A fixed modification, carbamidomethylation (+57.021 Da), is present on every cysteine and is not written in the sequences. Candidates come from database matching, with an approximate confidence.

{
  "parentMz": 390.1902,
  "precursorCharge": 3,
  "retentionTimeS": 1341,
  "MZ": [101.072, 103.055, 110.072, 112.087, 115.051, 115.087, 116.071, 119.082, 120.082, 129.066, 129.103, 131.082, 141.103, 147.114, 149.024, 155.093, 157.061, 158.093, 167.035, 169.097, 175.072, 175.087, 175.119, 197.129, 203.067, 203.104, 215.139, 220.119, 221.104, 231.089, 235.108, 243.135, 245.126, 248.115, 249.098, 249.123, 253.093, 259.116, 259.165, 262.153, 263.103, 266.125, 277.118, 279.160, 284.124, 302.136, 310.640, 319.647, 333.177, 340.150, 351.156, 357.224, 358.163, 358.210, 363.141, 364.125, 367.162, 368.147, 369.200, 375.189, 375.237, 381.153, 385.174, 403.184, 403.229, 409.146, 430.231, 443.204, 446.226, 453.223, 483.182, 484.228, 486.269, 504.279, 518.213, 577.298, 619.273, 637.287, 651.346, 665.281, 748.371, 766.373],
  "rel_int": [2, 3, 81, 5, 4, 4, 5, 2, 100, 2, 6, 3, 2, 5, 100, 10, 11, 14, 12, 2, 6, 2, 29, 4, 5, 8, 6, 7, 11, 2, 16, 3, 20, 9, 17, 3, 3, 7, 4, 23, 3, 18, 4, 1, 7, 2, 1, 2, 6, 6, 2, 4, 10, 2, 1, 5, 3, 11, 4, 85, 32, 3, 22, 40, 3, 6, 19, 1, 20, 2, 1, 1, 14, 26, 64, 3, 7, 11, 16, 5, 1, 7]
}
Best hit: HQHDFEISR [secure]
Modified residues: none; Error: +5.7 ppm; Bond coverage: 7 of 8; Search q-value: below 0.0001; Measured neutral mass: 1167.549 Da; Order not fixed by the main ion series: H1-Q2
Ion assignments:
- 101.072: immonium Q
- 110.072: immonium H
- 112.087: immonium R-17
- 120.082: immonium F
- 158.093: y1-17
- 175.119: y1
- 215.139: EI-28 internal
- 235.108: DF-28 internal
- 243.135: EI internal
- 245.126: y2-17
- 248.115: b2-18
- 249.098: b2-17
- 249.123: FE-28 internal
- 253.093: HD internal
- 262.153: y2
- 263.103: DF internal
- 266.125: b2
- 277.118: FE internal
- 357.224: y3-18
- 358.210: y3-17
- 375.189: a3
- 375.237: y3
- 381.153: QHD internal
- 385.174: b3-18
- 403.184: b3
- 486.269: y4-18
- 504.279: y4
- 518.213: b4
- 637.287: a5
- 651.346: y5
- 665.281: b5
- 748.371: y6-18
- 766.373: y6

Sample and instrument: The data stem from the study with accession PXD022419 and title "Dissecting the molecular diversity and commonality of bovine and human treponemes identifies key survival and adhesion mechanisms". The sample: material: cell pellet. The proteins were cleaved with trypsin. The spectra were recorded on Q Exactive.